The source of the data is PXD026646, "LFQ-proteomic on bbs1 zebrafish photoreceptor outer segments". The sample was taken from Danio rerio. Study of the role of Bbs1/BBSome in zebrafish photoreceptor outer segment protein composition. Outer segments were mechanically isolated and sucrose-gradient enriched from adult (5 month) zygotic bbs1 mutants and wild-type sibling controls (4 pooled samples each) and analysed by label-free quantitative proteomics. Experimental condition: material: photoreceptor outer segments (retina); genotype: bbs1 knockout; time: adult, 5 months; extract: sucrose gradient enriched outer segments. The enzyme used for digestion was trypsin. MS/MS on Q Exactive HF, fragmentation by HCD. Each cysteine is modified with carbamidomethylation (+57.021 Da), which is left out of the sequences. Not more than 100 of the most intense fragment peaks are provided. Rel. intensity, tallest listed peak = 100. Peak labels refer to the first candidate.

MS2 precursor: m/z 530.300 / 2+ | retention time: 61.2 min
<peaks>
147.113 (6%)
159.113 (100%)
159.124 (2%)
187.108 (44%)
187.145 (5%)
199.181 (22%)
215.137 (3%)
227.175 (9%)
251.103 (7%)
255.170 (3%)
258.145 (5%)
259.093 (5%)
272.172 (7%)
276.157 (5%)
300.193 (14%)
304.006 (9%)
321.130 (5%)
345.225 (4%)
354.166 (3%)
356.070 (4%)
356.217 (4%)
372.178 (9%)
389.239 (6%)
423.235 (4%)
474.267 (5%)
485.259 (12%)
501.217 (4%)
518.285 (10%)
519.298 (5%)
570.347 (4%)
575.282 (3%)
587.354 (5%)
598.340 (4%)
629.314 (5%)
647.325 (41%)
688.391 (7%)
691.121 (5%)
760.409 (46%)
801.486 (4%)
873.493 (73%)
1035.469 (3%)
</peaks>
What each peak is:
y1 +K 147.11
y2 +E 276.16
y3 +I 389.24
y4 +E 518.29
y5 +E 647.33
y6 +I 760.41
y7 +L 873.49
b2 +SV 187.11
b3 +L 300.19
y2-H2O 258.15
y5-H2O 629.31
a2 159.11
LI-CO internal 199.18
LI internal 227.18
EE internal 259.09
IEE-H2O internal 354.17
LIE internal 356.22
IEE internal 372.18
LIEE internal 485.26
EEIE internal 501.22
Assignment: SVLIEEIEK
P(correct): 0.99
PTMs: none | Molecular formula: C47H82N10O17 | Bonds covered: 7 of 8 | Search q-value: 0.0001 | Protein's organism: Danio rerio | Measured neutral mass: 1058.585 Da | Residues whose order the peaks leave open: S1-V2